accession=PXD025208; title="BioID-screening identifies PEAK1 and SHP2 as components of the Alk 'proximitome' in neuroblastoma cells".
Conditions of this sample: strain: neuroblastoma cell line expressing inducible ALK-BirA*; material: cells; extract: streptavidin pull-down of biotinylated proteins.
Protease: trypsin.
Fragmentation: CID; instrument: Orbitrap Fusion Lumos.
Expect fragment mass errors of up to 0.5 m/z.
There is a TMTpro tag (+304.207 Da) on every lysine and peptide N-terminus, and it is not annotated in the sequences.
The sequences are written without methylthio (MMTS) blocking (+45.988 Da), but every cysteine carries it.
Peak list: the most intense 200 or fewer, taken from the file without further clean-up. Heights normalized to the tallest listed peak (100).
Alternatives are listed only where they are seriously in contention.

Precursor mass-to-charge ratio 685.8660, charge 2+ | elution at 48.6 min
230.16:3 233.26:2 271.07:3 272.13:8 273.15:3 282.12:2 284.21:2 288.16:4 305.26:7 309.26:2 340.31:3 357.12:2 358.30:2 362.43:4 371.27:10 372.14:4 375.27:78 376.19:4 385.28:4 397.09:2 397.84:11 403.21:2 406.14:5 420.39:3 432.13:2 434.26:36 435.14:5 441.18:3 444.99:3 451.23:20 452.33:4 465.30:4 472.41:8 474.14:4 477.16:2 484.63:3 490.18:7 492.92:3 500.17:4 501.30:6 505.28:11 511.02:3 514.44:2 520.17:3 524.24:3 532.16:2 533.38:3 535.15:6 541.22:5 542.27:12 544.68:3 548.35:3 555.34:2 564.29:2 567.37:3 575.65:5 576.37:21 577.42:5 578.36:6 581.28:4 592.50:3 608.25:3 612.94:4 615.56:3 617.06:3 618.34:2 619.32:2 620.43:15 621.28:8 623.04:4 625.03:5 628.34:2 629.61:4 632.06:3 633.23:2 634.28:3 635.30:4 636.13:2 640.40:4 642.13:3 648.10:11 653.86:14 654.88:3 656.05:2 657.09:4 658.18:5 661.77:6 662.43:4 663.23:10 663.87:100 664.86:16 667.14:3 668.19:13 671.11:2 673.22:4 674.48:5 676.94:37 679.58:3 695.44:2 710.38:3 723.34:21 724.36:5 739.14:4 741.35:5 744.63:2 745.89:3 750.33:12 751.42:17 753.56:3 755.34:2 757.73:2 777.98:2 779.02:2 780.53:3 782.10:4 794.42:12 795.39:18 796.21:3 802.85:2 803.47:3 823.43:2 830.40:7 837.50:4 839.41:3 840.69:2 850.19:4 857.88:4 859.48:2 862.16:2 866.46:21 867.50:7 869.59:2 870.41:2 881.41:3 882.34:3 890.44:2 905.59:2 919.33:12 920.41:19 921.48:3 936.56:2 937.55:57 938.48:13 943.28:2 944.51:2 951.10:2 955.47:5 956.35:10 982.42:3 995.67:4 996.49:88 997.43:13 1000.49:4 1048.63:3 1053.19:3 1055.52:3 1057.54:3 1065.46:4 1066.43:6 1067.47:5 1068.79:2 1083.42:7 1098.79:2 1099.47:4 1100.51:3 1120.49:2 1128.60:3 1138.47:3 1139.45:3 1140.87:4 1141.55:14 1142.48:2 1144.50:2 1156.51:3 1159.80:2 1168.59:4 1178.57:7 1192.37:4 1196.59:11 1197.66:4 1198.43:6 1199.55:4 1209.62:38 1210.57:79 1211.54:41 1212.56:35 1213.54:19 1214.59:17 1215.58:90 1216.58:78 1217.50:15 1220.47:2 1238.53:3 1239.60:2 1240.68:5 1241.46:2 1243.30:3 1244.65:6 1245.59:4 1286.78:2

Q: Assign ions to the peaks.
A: 288.16 = y(2) | 375.27 = y(3) | 490.18 = y(4) | 795.39 = y(7) | 866.46 = y(8) | 937.55 = y(9) | 434.26 = b(1) | 505.28 = b(2) | 576.37 = b(3) | 723.34 = b(4) | 794.42 = b(5) | 881.41 = b(6) | 996.49 = b(7) | 1196.59 = b(9) | 920.41 = y(9)-NH3 | 1178.57 = b(9)-H2O | 548.35 = a(3) | 695.44 = a(4) | 676.94 = precursor-H2O 2+ | 376.19 = y(3) isotope | 435.14 = b(1) isotope | 724.36 = b(4) isotope | 796.21 = y(7) isotope | 867.50 = y(8) isotope | 921.48 = y(9)-NH3 isotope | 938.48 = y(9) isotope | 997.43 = b(7) isotope | 1197.66 = b(9) isotope

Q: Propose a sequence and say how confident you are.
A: {"EAAFASDSLR": "99%"}

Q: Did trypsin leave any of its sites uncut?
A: None were missed.